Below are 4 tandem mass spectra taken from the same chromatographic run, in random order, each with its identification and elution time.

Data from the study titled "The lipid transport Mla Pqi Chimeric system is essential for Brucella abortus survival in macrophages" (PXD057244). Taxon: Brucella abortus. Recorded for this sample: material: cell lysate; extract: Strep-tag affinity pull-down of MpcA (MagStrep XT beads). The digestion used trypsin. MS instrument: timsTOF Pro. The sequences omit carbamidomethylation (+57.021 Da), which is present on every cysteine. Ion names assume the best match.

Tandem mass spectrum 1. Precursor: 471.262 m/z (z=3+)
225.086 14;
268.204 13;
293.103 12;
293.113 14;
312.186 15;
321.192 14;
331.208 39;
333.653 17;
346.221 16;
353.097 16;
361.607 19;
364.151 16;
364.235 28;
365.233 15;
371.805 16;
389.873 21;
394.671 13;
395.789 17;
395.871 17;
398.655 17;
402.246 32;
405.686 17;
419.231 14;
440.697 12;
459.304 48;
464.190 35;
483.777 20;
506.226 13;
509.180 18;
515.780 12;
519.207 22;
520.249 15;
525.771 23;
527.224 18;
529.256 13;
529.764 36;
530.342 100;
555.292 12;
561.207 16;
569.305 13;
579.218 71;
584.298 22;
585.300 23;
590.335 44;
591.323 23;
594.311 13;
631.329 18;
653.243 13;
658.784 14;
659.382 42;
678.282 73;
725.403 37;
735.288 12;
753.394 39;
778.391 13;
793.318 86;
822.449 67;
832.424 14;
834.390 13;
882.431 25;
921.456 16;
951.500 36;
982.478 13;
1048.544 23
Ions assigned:
y6-H2O^2	321.192
b3-H2O	346.221
int(YEA)	364.151
b3	364.235
y10^3	395.871
y4	459.304
int(PEYE)	519.207
int(HPEY)	527.224
y5	530.342
b10^2	555.292
y10-H2O^2	584.298
b5	590.335
y6	659.382
a6	725.403
b6	753.394
y7	822.449
b7	882.431
y8	951.500
y9	1048.544
Likeliest peptide: LIHPEYEAGVRK
How sure: firm, 99%
RT (min): 16.7

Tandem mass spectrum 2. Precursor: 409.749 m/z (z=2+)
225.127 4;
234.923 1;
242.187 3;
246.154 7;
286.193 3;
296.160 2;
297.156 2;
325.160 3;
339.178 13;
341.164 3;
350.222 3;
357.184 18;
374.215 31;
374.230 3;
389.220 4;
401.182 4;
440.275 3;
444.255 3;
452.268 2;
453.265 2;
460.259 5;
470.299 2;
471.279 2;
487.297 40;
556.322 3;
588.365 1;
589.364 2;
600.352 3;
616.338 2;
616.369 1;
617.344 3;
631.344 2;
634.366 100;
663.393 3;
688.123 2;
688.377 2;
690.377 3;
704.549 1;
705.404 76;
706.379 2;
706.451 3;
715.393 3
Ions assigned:
y2	246.154
y3-NH3	357.184
y3	374.215
int(FIQ)	389.220
y4	487.297
y5-NH3	617.344
y5	634.366
y6-NH3	688.377
y6	705.404
Likeliest peptide: IAFIQAR
How sure: firm, 99%
RT (min): 27.5

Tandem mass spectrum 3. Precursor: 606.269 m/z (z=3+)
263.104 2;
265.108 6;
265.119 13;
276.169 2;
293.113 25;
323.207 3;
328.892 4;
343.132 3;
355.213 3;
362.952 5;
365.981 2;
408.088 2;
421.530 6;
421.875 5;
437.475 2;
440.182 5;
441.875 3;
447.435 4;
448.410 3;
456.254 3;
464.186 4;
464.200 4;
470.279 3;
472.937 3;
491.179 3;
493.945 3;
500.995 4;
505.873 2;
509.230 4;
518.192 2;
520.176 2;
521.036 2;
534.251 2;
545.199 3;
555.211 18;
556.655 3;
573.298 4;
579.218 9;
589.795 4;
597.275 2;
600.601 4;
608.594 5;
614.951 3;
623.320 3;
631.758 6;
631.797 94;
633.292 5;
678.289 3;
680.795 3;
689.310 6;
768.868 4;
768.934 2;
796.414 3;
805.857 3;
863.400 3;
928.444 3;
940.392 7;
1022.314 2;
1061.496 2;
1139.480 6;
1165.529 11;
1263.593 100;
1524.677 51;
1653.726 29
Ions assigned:
int(FD)	263.104
a2	265.119
int(KF)	276.169
b2	293.113
int(PPK)	323.207
b3	440.182
y3	464.186
int(PPKF)	470.279
b4	555.211
y4	579.218
parent-NH3^3	600.601
y10^2	631.797
y5	678.289
y11-NH3^2	680.795
y11^2	689.310
y7	940.392
y9	1165.529
y12	1524.677
y13	1653.726
Likeliest peptide: YEFDPPKFDVDECR
How sure: firm, 99%
RT (min): 36.5

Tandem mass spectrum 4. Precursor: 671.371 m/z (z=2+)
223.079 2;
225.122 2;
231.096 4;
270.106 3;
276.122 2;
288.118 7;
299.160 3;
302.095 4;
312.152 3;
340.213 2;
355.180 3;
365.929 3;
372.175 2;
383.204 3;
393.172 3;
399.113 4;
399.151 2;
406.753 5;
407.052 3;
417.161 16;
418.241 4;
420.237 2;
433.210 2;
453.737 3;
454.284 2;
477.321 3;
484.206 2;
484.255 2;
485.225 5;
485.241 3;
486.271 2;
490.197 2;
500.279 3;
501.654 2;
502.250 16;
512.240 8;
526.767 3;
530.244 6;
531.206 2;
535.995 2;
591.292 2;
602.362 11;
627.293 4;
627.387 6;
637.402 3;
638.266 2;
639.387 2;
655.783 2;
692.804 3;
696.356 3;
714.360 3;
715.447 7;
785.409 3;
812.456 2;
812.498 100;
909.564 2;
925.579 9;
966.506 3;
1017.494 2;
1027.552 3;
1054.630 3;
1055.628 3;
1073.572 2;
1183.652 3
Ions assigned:
b3-H2O	270.106
b3	288.118
int(EEL)	372.175
b4-H2O	399.151
y8^2	406.753
b4	417.161
y4	418.241
y9-H2O^2	454.284
a5	502.250
b5-H2O	512.240
b5	530.244
y6	602.362
b6	627.293
y7	715.447
y8	812.498
y9	925.579
y10	1054.630
y11	1183.652
Likeliest peptide: SAEELPIALATAR
How sure: firm, 99%
RT (min): 39.6